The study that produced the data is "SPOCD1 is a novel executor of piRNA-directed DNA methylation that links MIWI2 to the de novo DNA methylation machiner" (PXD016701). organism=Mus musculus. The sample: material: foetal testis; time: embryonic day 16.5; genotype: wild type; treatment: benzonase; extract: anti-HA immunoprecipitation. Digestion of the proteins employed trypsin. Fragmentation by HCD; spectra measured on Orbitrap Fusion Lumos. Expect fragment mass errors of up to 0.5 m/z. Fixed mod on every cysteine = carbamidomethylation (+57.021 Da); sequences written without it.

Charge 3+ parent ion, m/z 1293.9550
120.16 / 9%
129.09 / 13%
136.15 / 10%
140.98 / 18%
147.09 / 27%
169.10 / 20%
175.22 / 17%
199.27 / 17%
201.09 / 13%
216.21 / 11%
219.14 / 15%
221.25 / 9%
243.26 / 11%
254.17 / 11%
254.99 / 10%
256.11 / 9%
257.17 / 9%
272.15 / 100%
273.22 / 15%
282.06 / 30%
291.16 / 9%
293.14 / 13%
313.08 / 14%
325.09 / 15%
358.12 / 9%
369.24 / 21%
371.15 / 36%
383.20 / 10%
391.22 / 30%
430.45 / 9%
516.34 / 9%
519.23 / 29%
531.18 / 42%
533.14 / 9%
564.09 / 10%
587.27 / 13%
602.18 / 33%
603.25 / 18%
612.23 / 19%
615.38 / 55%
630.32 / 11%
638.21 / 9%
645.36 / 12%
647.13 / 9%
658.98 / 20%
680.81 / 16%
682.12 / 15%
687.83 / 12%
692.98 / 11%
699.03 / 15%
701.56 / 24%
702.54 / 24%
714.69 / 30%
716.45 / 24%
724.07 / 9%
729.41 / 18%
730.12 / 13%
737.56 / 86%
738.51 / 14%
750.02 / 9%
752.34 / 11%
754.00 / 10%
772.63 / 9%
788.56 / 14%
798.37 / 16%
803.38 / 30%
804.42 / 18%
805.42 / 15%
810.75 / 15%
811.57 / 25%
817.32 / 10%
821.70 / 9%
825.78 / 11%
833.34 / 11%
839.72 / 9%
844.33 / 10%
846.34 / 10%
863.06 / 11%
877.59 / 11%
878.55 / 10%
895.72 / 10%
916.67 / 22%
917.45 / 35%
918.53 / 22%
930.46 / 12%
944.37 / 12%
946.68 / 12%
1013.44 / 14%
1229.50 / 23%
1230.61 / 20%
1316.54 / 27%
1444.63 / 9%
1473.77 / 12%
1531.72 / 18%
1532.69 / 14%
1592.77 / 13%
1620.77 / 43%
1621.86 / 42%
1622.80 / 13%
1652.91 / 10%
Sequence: LLYEIQNRDEQAFPALSSSSVSQSPSQNSNACVPR
ID confidence: 0.98
Modified residues: only the fixed ones | Theoretical neutral mass: 3878.8493 Da | Error: -1.6 ppm | Share of listed intensity explained: 44% | Protein: OTU domain-containing protein 4 (Otud4, B2RRE7)
Fragment ions: 272.15 -> y(2), 737.56 -> b(12)^2+, 615.38 -> y(11)^2+, 1620.77 -> b(13), 531.18 -> y(4), 1621.86 -> b(13) iso1, 371.15 -> y(3), 917.45 -> y(8), 602.18 -> y(5), 803.38 -> y(7), 519.23 -> b(4), 1316.54 -> y(12), 716.45 -> y(6), 1229.50 -> y(11), 918.53 -> y(8) iso1, 658.98 -> y(12)^2+, 1230.61 -> y(11) iso1, 1531.72 -> y(14), 804.42 -> y(7) iso1, 175.22 -> y(1), 1532.69 -> y(14) iso1, 1592.77 -> a(13), 946.68 -> y(18)^2+, 254.17 -> y(2)-H2O, 136.15 -> Y immonium, 120.16 -> F immonium, 1444.63 -> y(13)